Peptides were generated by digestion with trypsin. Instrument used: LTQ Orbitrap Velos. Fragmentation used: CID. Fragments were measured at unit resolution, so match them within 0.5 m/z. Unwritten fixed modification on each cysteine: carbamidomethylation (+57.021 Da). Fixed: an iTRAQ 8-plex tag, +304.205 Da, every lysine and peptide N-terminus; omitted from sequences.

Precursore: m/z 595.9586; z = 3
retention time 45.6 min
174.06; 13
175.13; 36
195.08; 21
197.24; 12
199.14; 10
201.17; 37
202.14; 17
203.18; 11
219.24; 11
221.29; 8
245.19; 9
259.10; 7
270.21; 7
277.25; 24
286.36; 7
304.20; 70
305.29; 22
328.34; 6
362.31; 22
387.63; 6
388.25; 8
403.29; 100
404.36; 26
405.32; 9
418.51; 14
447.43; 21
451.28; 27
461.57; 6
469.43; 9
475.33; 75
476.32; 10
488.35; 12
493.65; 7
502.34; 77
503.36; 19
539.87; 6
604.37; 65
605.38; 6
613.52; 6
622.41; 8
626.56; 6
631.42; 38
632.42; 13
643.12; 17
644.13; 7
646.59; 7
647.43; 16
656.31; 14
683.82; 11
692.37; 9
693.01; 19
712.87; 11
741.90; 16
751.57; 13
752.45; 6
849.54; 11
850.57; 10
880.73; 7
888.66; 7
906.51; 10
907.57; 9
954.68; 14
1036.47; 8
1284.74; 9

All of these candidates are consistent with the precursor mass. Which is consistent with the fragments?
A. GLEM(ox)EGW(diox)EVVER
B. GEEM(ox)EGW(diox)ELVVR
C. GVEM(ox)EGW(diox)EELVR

Answer: A (GLEM(ox)EGW(diox)EVVER).

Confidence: 0.90
Peak identities: {"y1": 175.13, "y2": 304.20, "y3": 403.29, "y4": 502.34, "y5": 631.42, "y6": 849.54, "y7": 906.51, "y10^2": 656.31, "y11^2": 712.87, "b1": 362.31, "b2": 475.33, "b3": 604.37, "b4": 751.57, "b6^2": 469.43, "b8": 1284.74, "b8^2": 643.12, "b9^2": 692.37, "b10^2": 741.90, "y10-H2O^2": 647.43, "a2": 447.43, "y3 13C": 404.36, "b2 13C": 476.32, "y4 13C": 503.36, "b3 13C": 605.38, "y5 13C": 632.42, "b4 13C": 752.45}